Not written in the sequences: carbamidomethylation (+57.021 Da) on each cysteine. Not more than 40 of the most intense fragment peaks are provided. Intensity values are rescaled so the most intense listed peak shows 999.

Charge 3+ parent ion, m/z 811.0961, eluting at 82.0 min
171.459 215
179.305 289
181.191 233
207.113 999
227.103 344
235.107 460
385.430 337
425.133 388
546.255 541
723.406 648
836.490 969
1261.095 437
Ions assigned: y6 (723.406), y7 (836.490), b2 (235.107), b5-H2O (546.255), a2 (207.113), internal PE (227.103)
Best match: SFESIVPEYTIDTILSNYIVK, about even
Precursor neutral mass: 2430.266 Da

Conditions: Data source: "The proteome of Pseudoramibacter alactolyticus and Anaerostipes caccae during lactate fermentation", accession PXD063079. Organisms in this study: Anaerostipes caccae and Pseudoramibacter alactolyticus. Recorded for this sample: material: cells; time: mid-exponential phase. Proteins were cut into peptides with trypsin. The measurements used Q Exactive as the mass spectrometer and HCD for fragmentation.